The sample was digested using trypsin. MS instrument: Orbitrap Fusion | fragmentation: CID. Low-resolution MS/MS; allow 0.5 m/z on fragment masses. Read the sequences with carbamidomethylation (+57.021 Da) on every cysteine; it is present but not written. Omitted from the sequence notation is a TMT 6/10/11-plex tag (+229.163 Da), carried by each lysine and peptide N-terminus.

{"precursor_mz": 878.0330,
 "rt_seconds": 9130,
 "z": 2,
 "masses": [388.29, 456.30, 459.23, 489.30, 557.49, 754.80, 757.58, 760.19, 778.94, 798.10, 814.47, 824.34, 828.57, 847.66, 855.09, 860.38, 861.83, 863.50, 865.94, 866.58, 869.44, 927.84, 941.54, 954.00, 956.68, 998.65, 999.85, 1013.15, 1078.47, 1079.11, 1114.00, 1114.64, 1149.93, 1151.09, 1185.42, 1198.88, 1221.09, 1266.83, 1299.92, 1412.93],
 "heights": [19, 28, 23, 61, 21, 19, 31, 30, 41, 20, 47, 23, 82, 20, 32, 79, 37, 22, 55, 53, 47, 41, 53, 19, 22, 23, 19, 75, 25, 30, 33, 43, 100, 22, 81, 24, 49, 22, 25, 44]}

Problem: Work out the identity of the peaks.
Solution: y4 (489.30) | y7 (814.47) | y8 (927.84) | y9 (998.65) | y11 (1198.88) | y12 (1299.92) | y13 (1412.93) | b2 (456.30) | b3 (557.49) | b5 (757.58) | b6 (828.57) | b7 (941.54) | b10 (1266.83) | parent-18^2 (869.44)

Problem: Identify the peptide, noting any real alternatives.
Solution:
1. ILTSIAIPLDLSNR, 0.99

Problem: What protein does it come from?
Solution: T-complex protein 1 subunit delta (PAPYR_8727, A0ABQ8UA52), residues 125 to 138.